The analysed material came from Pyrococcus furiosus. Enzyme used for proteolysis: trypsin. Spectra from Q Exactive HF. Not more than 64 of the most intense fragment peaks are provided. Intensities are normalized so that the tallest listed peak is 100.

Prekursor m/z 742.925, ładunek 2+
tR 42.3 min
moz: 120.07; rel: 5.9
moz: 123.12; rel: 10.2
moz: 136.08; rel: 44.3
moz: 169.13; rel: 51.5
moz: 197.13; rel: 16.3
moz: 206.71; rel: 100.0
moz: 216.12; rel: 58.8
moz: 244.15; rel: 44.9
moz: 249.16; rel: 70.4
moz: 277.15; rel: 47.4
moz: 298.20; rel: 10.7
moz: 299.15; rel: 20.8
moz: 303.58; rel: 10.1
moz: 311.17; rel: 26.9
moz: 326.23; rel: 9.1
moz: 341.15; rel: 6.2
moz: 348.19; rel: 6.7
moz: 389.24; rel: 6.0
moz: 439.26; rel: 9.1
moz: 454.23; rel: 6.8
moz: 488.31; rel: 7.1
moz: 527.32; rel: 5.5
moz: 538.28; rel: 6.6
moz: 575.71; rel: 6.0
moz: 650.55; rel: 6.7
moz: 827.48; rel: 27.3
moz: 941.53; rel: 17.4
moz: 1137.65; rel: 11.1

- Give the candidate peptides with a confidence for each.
  LYAPVNPEIVLEK - near certain, 99%

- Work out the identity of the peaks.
  136.08: imm(Y)
249.16: a2+
277.15: b2+
311.17: PVN internal
341.15: NPE internal
348.19: b3+
389.24: y3+
439.26: PEIV internal
454.23: NPEI internal
488.31: y4+
827.48: y7+
941.53: y8+
1137.65: y10+

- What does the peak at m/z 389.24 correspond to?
  That peak, m/z 389.24, is y3+: the last 3 residues (LEK), charge 1+.

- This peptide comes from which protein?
  HTH-type sugar sensing transcriptional regulator TrmBL1 (trmBL1, Q8U4G4), residues 70 to 82.

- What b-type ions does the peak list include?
  b2 and b3.